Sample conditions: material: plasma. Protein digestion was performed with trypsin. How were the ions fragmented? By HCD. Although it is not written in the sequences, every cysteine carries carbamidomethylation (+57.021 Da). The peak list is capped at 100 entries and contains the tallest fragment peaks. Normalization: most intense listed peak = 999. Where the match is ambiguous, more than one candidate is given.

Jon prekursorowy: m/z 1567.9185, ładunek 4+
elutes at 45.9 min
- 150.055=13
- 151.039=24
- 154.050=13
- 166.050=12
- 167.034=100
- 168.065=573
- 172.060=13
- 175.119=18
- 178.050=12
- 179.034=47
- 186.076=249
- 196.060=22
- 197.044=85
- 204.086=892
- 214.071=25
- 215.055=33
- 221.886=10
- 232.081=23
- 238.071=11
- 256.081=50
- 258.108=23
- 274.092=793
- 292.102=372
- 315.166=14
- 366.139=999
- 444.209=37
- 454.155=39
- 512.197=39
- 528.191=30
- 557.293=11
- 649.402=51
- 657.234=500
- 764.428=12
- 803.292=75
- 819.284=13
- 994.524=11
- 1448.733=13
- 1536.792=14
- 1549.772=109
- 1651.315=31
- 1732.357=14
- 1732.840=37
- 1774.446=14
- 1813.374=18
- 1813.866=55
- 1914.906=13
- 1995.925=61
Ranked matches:
* SVQEIQATFFYFTPN[+3372.1902]KTEDTIFLR at M+1 (prob. 90%)
Calculated mass: 6266.6392 Da | Backbone bonds with an ion: 7 of 23 | Observed mass: 6267.645 Da (M+1 peak) | Order not shown by the fragments: S1-Q3, Q6-K16, T17-E18, T20-L23
Ions assigned:
168.065 HexNAc-2H2O oxonium
175.119 y1
186.076 HexNAc-H2O oxonium
204.086 HexNAc oxonium
258.108 internal QE
274.092 NeuAc-H2O oxonium
292.102 NeuAc oxonium
315.166 b3
366.139 HexHexNAc oxonium
444.209 b4
512.197 HexHexNAcFuc oxonium
528.191 Hex2HexNAc oxonium
557.293 b5
649.402 y5
657.234 HexHexNAcNeuAc oxonium
764.428 y6
994.524 y8
1549.772 Y1++
1651.315 Y2++
1813.374 Y4++
1813.866 Y4++ 13C